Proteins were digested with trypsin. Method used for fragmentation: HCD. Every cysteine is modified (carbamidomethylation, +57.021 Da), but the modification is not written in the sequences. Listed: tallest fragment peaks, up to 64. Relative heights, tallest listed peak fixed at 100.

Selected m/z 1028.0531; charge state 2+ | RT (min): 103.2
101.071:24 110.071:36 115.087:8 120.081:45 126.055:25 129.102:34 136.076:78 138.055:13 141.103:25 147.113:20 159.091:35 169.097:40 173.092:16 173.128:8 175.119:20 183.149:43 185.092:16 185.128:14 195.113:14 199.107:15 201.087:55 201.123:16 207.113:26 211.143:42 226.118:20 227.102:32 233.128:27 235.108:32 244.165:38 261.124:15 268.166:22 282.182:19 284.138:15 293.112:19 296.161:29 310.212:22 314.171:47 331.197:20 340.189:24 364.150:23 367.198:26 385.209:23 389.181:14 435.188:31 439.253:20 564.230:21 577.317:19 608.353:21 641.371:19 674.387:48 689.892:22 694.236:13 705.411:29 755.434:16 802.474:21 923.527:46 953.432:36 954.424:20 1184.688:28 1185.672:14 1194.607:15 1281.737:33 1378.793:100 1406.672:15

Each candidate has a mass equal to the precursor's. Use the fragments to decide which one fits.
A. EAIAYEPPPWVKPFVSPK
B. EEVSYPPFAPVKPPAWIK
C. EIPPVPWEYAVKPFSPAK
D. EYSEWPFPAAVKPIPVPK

The answer is EAIAYEPPPWVKPFVSPK, option A. Matched b and y ion counts: 13 for A, 1 for B, 2 for C and 3 for D.

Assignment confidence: 0.99
Assigned peaks: 1378.79 [y12], 136.08 [Y immonium], 201.09 [b2], 674.39 [y6], 314.17 [b3], 120.08 [F immonium], 244.17 [y2], 159.09 [W immonium], 129.10 [y1-H2O], 1281.74 [y11], 227.10 [int. EP], 235.11 [int. AY], 296.16 [b3-H2O], 705.41 [int. PPPWVK], 1184.69 [y10], 207.11 [int. AY-CO], 367.20 [b4-H2O], 364.15 [int. AYE], 385.21 [b4], 689.89 [y12++], 608.35 [int. PPWVK], 802.47 [y7], 147.11 [y1], 331.20 [y3], 641.37 [y11++], 293.11 [int. YE], 577.32 [int. PPPWV], 185.09 [int. SP], 173.09 [a2], 284.14 [int. PW], 199.11 [int. EP-CO], 185.13 [int. AI], 195.11 [int. PP]